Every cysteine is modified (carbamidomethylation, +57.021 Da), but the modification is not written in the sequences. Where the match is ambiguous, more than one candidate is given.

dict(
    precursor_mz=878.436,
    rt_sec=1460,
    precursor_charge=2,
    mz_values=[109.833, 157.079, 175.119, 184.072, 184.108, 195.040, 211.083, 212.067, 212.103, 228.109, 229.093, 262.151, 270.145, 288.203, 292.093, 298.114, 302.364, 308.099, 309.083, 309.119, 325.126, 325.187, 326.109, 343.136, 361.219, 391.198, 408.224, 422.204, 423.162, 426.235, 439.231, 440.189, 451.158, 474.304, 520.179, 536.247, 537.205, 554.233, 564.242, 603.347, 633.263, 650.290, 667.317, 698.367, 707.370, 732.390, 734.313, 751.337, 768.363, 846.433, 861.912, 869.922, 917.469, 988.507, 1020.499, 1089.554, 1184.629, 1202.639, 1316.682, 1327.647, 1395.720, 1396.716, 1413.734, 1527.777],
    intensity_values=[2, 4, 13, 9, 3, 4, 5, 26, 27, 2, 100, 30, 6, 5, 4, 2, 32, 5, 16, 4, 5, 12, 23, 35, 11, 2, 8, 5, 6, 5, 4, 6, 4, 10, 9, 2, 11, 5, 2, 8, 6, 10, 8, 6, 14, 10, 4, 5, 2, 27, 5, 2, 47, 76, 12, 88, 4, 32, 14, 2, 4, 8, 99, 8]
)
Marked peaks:
175.119: y1
262.151: y2
361.219: y3
474.304: y4
603.347: y5
732.390: y6
846.433: y7
917.469: y8
988.507: y9
1089.554: y10
1202.639: y11
1316.682: y12
1413.734: y13
707.370: y13++
1527.777: y14
229.093: b2
343.136: b3
440.189: b4
554.233: b5
667.317: b6
768.363: b7
1184.629: y11-H2O
1395.720: y13-H2O
1396.716: y13-NH3
698.367: y13-H2O++
211.083: b2-H2O
212.067: b2-NH3
325.126: b3-H2O
326.109: b3-NH3
423.162: b4-NH3
537.205: b5-NH3
650.290: b6-NH3
751.337: b7-NH3
869.922: prec-NH3++
184.108: internal NP-CO
212.103: internal NP
325.187: internal PNL
426.235: internal PNLT
439.231: internal NPNL
Call: NNNPNLTAANEELVSR (prob. 99%)
Modified residues: none
Elemental formula: C71H118N24O28
Intensity explained: 84%
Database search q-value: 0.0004
Observed mass: 1754.857 Da
Order not fixed by the main ion series: none

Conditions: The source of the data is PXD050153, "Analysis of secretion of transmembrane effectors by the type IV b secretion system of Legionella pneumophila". Source species: Legionella pneumophila. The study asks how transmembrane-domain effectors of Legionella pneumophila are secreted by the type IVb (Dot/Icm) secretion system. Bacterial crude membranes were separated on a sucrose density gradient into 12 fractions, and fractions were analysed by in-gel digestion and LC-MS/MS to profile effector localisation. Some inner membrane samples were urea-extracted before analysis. Peptides were generated by digestion with trypsin. The mass spectrometer used was Q Exactive, with HCD as the fragmentation method.